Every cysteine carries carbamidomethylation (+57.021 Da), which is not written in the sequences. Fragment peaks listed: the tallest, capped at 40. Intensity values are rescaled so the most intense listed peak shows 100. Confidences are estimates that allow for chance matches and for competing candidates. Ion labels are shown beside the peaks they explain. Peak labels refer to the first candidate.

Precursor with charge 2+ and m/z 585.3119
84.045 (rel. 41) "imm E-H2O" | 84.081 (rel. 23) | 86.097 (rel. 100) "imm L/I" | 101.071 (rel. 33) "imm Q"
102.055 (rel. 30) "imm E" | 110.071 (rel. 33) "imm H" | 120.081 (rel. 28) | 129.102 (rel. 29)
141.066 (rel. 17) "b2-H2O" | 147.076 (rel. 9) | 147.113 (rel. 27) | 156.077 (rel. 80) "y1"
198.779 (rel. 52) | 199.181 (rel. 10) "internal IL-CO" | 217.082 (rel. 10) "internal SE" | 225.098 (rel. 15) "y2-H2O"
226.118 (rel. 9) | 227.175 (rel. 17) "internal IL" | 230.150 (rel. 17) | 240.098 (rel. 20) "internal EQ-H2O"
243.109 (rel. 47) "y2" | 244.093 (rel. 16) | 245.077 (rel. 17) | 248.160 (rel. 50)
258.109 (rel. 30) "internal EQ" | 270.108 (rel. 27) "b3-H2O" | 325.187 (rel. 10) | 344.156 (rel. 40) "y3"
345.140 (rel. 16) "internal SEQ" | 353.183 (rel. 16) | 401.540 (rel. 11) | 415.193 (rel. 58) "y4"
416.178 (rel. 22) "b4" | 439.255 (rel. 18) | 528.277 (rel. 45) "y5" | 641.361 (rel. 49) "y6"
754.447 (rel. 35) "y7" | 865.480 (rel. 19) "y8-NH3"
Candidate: ASEQILLATSH (99%)
Mods: none
Elemental formula: C50H84N14O18
Theoretical neutral mass: 1168.6088 Da
Mass error: +0.4 ppm
Matched intensity: 71%
Backbone bonds with an ion: 7 of 10
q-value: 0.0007
Organism: Rattus norvegicus
Neutral mass: 1168.609 Da
Peptide ends: one end was not made by the enzyme
Stretches of unproven order: A1-Q4

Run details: The sample analysed here came from Rattus norvegicus. The study defines the protein composition of scent marks deposited by female rats and compares it with voided urine and clitoral gland extracts to identify the tissue origin of scent proteins. Samples come from Brown Norway and Wistar Han laboratory females and from wild-caught females, and were analysed by label-free quantitative proteomics. Sample conditions: method: nanoLC-MS/MS, data-dependent acquisition, label-free. Protein digestion was performed with trypsin.